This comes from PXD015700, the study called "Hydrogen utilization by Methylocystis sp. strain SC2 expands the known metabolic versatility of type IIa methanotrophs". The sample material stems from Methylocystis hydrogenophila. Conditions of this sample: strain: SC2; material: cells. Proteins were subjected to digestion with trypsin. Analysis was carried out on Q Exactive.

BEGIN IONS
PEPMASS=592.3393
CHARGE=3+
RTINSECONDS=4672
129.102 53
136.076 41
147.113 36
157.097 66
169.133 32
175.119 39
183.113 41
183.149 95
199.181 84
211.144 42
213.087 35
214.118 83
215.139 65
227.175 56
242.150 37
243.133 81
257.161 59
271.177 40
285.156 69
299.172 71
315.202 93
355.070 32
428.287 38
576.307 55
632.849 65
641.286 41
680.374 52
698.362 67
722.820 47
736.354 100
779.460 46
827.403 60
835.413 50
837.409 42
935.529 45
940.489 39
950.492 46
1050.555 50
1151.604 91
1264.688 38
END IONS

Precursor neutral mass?
It comes to 1773.996 Da, via (m/z − 1.00728) × 3.

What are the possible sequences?
VGGAILLTDGVVHDIPAK [99%]

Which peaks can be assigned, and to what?
129.102 a2, 147.113 y1, 157.097 b2, 214.118 b3, 242.150 internal GAI, 257.161 a4, 285.156 b4, 299.172 internal GGAI, 315.202 y3, 428.287 y4, 576.307 y11++, 632.849 y12++, 680.374 y6, 935.529 y9, 1050.555 y10, 1151.604 y11, 1264.688 y12

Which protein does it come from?
Glutamine amidotransferase domain-containing protein (EHO51_06735, A0A3G8M3E9, Methylocystis rosea), residues 141 to 158 (shared; other genes: 1).

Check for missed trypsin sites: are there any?
The peptide contains none.